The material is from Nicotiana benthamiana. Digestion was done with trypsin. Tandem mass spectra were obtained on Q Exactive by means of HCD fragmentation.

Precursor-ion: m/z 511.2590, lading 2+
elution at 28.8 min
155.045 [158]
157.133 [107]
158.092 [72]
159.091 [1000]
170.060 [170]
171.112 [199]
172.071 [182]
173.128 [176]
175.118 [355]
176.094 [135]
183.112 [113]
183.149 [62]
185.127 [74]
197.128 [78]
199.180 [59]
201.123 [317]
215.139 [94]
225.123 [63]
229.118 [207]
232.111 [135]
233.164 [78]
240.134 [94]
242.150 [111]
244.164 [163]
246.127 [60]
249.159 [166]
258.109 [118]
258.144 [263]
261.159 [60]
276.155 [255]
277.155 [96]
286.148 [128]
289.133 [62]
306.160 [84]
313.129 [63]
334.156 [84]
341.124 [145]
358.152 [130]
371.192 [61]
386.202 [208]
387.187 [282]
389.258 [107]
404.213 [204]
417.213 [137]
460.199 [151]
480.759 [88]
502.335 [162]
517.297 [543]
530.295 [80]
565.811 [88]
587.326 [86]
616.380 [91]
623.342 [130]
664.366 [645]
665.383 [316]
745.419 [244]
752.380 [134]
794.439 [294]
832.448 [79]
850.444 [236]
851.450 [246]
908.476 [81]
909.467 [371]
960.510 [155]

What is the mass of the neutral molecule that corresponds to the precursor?
Neutral mass: 1020.503 Da; formula: (m/z − 1.00728) × 2.

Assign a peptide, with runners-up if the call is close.
GNWFIQEK
Confidence: secure

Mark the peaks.
  155.045 b2-NH3
  159.091 imm W
  172.071 b2
  233.164 internal FI-CO
  242.150 internal IQ
  258.109 internal QE
  258.144 y2-H2O
  261.159 internal FI
  276.155 y2
  306.160 internal WF-CO
  334.156 internal WF
  341.124 b3-NH3
  358.152 b3
  371.192 internal IQE
  386.202 y3-H2O
  387.187 y3-NH3
  404.213 y3
  417.213 y6-NH3++
  517.297 y4
  664.366 y5
  850.444 y6
  851.450 y6 iso1

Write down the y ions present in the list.
y2, y3, y4, y5 and y6.

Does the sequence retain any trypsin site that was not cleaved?
No site was missed.

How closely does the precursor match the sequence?
The theoretical value, m/z 511.2587, yields a relative error of +0.6 ppm.